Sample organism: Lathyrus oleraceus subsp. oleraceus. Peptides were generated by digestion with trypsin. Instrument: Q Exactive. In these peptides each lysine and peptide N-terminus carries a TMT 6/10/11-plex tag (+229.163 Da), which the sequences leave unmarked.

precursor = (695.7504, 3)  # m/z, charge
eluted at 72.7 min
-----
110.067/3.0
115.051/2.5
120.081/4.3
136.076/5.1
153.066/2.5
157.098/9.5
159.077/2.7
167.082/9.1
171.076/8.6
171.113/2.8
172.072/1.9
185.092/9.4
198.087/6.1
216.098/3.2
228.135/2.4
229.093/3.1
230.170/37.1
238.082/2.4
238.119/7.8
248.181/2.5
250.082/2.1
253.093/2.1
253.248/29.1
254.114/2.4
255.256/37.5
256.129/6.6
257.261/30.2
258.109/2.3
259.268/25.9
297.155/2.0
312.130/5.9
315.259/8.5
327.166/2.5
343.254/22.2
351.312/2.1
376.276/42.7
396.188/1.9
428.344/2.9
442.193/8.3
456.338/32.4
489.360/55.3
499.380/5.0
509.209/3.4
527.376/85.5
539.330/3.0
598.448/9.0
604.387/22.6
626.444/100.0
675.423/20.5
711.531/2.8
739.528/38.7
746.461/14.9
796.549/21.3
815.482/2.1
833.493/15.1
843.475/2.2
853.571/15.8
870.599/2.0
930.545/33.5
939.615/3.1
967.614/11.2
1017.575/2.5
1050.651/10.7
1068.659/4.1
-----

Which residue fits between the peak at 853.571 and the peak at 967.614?
The gap is 114.043, which matches asparagine (N), residue mass 114.043.

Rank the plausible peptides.
LLAVLGGNTSPSAADIK (prob. 99%)

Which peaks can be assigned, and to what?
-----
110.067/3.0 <?>
115.051/2.5 <GG internal>
120.081/4.3 <?>
136.076/5.1 <?>
153.066/2.5 <?>
157.098/9.5 <SP-28 internal>
159.077/2.7 <SA internal>
167.082/9.1 <SP-18 internal>
171.076/8.6 <?>
171.113/2.8 <AV internal>
172.072/1.9 <GN internal>
185.092/9.4 <SP internal>
198.087/6.1 <NT-18 internal>
216.098/3.2 <NT internal>
228.135/2.4 <LGG internal>
229.093/3.1 <GGN internal>
230.170/37.1 <whole tag>
238.082/2.4 <?>
238.119/7.8 <PSA-18 internal>
248.181/2.5 <?>
250.082/2.1 <?>
253.093/2.1 <?>
253.248/29.1 <?>
254.114/2.4 <?>
255.256/37.5 <?>
256.129/6.6 <PSA internal>
257.261/30.2 <?>
258.109/2.3 <AAD internal>
259.268/25.9 <?>
297.155/2.0 <?>
312.130/5.9 <?>
315.259/8.5 <a1>
327.166/2.5 <PSAA internal>
343.254/22.2 <b1>
351.312/2.1 <?>
376.276/42.7 <y1>
396.188/1.9 <?>
428.344/2.9 <a2>
442.193/8.3 <PSAAD internal>
456.338/32.4 <b2>
489.360/55.3 <y2>
499.380/5.0 <a3>
509.209/3.4 <?>
527.376/85.5 <b3>
539.330/3.0 <?>
598.448/9.0 <a4>
604.387/22.6 <y3>
626.444/100.0 <b4>
675.423/20.5 <y4>
711.531/2.8 <a5>
739.528/38.7 <b5>
746.461/14.9 <y5>
796.549/21.3 <b6>
815.482/2.1 <y6-18>
833.493/15.1 <y6>
843.475/2.2 <?>
853.571/15.8 <b7>
870.599/2.0 <?>
930.545/33.5 <y7>
939.615/3.1 <a8>
967.614/11.2 <b8>
1017.575/2.5 <y8>
1050.651/10.7 <b9-18>
1068.659/4.1 <b9>
-----

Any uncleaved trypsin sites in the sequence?
Zero missed sites.

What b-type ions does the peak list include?
b1, b2, b3, b4, b5, b6, b7, b8 and b9.

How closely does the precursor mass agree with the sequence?
The theoretical m/z is 695.7488, which gives an error of +2.2 ppm.